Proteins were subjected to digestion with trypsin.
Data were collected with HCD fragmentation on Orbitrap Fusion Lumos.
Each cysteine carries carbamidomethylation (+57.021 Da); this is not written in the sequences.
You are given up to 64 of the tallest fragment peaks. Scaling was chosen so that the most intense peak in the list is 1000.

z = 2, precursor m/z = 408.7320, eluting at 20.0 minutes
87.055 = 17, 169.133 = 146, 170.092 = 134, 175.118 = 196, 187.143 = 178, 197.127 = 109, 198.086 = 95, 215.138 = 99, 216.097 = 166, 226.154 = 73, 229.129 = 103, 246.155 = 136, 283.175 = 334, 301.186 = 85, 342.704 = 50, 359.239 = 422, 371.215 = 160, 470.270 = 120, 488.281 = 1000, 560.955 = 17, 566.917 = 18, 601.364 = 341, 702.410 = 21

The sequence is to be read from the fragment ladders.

In neutral form, the 2+ precursor at m/z 408.7320 has a mass of 815.449 Da.

Here is the y series, read from the C-terminus and starting from water plus a proton (19.018):
y1 175.118: +156.100 = R
y2 246.155: +71.037 = A
y3 359.239: +113.084 = L/I
y4 488.281: +129.042 = E
y5 601.364: +113.083 = L/I
y6 702.410: +101.046 = T
From: last y ion; to: whole peptide (MH+); difference: 114.05 = perhaps N, or G + G

These singly charged ions give only part of the sequence: [114.05]TLELAR. L is written for L/I.

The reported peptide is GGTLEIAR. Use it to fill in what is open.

114.05 = GG (calculated 114.043)
Peptide mass: 815.450 Da (calculated).

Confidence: 99%
Identified fragments: y4 (488.281) | y3 (359.239) | y5 (601.364) | y1 (175.118) | int(TL-CO) (187.143) | b3 (216.097) | y7-H2O²⁺ (371.215) | y2 (246.155) | y4-H2O (470.270) | int(TL-H2O) (197.127) | y2-NH3 (229.129) | int(TL) (215.138) | b3-H2O (198.086) | y5²⁺ (301.186) | y6-H2O²⁺ (342.704) | y6 (702.410) | a2 (87.055)